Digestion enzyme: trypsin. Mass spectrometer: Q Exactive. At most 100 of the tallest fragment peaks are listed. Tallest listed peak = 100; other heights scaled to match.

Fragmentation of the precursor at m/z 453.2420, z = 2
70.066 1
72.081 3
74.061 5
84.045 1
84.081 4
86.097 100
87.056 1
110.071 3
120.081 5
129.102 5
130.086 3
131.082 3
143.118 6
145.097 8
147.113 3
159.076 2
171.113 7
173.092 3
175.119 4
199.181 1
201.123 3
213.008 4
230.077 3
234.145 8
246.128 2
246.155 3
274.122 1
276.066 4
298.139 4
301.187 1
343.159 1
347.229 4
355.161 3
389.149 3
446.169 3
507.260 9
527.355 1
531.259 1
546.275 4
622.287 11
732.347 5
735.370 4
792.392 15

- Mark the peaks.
  y1+ +K at 147.11 | y2+ +S at 234.15 | y3+ +L at 347.23 | y4+ +C(+57.02) at 507.26 | y5+ +D at 622.29 | y6+ +I at 735.37 | y7+ +G at 792.39 | b2+ +LG at 171.11 | y1-H2O+ at 129.10 | y1-NH3+ at 130.09 | a2+ at 143.12 | int(LS) at 201.12 | int(C(+57.02)L-CO) at 246.13 | int(C(+57.02)L) at 274.12 | int(DC(+57.02)) at 276.07 | int(IDC(+57.02)) at 389.15 | int(GIDC(+57.02)) at 446.17 | Imm-K-NH3 at 84.08 | Imm-L/I at 86.10

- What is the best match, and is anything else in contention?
  1. LGIDC(+57.02)LSK [near certain]

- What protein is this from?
  T-complex protein 1 subunit epsilon (DPMN_078867, A0A9D3YRZ6), residues 489 to 496.

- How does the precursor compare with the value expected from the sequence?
  The mass error is +0.7 ppm, as the calculated m/z is 453.2417.

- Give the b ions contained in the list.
  b2.

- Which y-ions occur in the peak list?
  y1, y2, y3, y4, y5, y6 and y7.